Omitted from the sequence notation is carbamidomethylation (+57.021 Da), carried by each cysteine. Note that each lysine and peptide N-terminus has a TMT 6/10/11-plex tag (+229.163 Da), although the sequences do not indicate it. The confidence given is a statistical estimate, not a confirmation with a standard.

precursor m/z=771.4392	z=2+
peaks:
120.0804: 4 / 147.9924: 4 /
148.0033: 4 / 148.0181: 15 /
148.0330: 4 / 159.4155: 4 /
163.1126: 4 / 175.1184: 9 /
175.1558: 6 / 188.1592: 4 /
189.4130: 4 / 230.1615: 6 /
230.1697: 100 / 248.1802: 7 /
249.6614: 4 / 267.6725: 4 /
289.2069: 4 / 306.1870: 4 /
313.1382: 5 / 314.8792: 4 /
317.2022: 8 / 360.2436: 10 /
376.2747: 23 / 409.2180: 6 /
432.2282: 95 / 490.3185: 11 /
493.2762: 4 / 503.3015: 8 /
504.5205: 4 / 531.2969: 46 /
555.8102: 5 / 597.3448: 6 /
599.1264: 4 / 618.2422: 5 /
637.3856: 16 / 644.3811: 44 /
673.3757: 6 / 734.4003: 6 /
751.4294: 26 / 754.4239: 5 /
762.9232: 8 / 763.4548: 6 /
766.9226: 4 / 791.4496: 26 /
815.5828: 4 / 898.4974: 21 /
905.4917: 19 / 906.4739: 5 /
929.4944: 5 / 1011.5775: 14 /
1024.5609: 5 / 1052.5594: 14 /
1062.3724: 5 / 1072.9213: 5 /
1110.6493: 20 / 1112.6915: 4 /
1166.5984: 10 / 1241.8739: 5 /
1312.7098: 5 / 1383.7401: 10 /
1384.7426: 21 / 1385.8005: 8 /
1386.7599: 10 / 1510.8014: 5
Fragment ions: 230.1697: intact tag, 432.2282: b2, 531.2969: b3, 644.3811: b4, 791.4496: b5, 751.4294: y4, 376.2747: y1, 898.4974: y5, 1110.6493: y7, 905.4917: b6, 637.3856: y3, 1011.5775: y6, 1052.5594: b7, 490.3185: y2, 1166.5984: b8, 762.9232: precursor-NH3²⁺, 503.3015: a3, 317.2022: b1, 763.4548: a5, 734.4003: y4-NH3, 1024.5609: a7, 289.2069: a1, 120.0804: Imm-F
Leading candidate: SDVLFNFNK
Reliability: 99%
PTMs: only the fixed ones
Elemental formula: C66[13C]8H114N14[15N]2O19
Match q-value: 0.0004
Measured neutral mass: 1540.864 Da
Order not shown by the fragments: none

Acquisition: Protein cleavage by trypsin. Measured on Orbitrap Fusion Lumos.